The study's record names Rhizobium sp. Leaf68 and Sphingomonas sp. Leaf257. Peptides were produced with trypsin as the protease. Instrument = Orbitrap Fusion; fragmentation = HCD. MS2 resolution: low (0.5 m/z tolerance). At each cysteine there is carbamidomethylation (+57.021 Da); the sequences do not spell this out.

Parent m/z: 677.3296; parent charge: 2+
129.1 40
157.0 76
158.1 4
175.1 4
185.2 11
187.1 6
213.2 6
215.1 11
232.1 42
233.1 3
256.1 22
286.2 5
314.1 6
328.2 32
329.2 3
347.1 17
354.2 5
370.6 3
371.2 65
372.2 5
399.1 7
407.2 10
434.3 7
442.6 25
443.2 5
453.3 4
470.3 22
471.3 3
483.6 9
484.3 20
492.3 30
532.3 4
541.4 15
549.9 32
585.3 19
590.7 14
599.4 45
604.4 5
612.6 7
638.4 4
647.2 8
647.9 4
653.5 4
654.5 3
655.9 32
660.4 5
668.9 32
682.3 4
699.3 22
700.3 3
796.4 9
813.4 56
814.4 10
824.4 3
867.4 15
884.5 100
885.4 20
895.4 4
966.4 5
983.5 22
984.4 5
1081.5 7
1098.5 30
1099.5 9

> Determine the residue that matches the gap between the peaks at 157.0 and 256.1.
Difference 99.1, in line with valine (V) (residue mass 99.1).

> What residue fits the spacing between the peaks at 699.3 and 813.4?
The spacing of 114.1 matches asparagine (N), whose residue mass is 114.0.

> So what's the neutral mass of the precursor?
Using (m/z − 1.00728) × 2, the mass is 1352.645 Da.

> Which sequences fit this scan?
  [Carbamyl]-LVDVANNTHDGR [0.85]

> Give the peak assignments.
y8 (884.5) | b1 (157.0) | b3 (371.2) | y7 (813.4) | y11²⁺ (599.4) | y2 (232.1) | a1 (129.1) | y10²⁺ (549.9) | y9²⁺ (492.3) | y10 (1098.5) | y8²⁺ (442.6) | b4 (470.3) | y6 (699.3) | y9 (983.5) | b2 (256.1) | y4 (484.3) | y8 iso1 (885.4) | y5 (585.3) | y3 (347.1) | b5 (541.4) | y8-NH3 (867.4) | y2-NH3 (215.1) | y7 iso1 (814.4) | y7²⁺ (407.2) | y7-NH3 (796.4) | y10 iso1 (1099.5) | y10-NH3 (1081.5) | y9 iso1 (984.4) | y9-NH3 (966.4) | b3 iso1 (372.2) | b3-NH3 (354.2) | b6-NH3 (638.4) | y1 (175.1) | b4-NH3 (453.3) | y6-NH3 (682.3) | y6 iso1 (700.3) | b4 iso1 (471.3)

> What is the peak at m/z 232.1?
m/z 232.1 is y2: the last 2 residues (GR), charge 1+.

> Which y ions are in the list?
y1, y2, y3, y4, y5, y6, y7, y8, y9, y10 and y11.

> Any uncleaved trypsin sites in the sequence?
Count: 0.

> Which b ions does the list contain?
b1, b2, b3, b4 and b5.